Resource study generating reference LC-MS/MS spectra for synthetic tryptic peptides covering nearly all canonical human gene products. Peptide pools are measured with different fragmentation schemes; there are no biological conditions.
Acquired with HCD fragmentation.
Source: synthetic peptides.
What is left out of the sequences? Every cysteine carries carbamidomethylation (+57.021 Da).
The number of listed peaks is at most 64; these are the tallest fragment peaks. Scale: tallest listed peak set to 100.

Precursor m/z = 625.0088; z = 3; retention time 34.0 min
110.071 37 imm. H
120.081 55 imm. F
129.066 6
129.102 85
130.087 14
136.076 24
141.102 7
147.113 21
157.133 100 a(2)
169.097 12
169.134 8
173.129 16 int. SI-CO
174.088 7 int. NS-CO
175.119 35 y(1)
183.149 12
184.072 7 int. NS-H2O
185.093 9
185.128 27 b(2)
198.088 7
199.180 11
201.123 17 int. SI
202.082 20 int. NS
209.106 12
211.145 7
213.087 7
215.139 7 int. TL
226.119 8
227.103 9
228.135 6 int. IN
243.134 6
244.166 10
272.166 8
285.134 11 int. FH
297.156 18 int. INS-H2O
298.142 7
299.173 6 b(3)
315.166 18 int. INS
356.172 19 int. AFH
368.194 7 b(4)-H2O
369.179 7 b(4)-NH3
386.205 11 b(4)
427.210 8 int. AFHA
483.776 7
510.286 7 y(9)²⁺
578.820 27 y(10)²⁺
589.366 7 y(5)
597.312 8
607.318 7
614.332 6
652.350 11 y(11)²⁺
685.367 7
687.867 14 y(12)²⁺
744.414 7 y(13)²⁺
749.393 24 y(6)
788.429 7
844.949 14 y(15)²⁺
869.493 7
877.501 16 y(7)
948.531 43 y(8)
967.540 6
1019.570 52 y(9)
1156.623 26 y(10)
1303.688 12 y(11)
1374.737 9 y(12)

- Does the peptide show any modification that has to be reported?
  No modification to report.

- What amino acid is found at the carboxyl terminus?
  R (arginine).

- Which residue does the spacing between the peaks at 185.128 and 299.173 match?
  The two peaks differ by 114.045; this matches asparagine (N), residue mass 114.043.

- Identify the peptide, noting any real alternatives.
  AINSIAFHAAKCTLISR
How sure: 99%

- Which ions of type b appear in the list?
  b2, b3 and b4.

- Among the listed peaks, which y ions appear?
  y1, y5, y6, y7, y8, y9, y10, y11, y12, y13 and y15.

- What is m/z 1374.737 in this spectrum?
  Ion y(12) is the peak at m/z 1374.737: the last 12 residues (AFHAAKCTLISR), charge 1+.